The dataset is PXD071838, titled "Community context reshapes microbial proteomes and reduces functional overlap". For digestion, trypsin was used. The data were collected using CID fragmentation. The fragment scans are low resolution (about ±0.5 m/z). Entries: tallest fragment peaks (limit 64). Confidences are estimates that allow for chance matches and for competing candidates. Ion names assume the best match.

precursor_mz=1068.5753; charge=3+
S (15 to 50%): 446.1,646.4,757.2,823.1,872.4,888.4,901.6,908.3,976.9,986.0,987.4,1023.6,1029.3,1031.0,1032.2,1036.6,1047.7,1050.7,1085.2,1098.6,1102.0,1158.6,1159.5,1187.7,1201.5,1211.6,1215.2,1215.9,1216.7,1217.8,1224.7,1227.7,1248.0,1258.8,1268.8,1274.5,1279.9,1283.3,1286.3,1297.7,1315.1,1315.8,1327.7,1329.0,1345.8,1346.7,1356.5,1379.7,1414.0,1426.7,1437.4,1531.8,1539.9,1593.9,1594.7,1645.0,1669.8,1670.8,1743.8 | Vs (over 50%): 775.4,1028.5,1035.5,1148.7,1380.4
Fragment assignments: 446.1 = y4+ | 646.4 = y6+ | 775.4 = y7+ | 888.4 = y8+ | 1035.5 = y9+ | 1148.7 = y10+ | 901.6 = b8+ | 1187.7 = b11+ | 1345.8 = b13+ | 1531.8 = b15+ | 1645.0 = b16+ | 823.1 = b16++ | 872.4 = b17++ | 908.3 = b18++ | 1028.5 = b20++ | 1085.2 = b21++ | 1158.6 = b22++ | 1215.2 = b23++ | 1279.9 = b24++ | 1315.1 = b25++ | 1379.7 = b26++ | 1437.4 = b27++ | 1050.7 = y20-H2O++ | 1327.7 = b13-H2O+ | 1036.6 = y9+ isotope | 1346.7 = b13+ isotope
Hits:
#1 IIFLGEEVNATSASVIVAQLLFLEAEDPSK (0.90)
Theoretical neutral mass: 3202.7013 Da; Precursor mass error: +0.9 ppm; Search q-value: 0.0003; Protein match: ATP-dependent Clp protease proteolytic subunit (clpP, A0A1M6FKU8); Location: 29-58; Stretches of unproven order: I1-V8, N9-T11, S12-A13, S14-V15, Q19-L20, P28-K30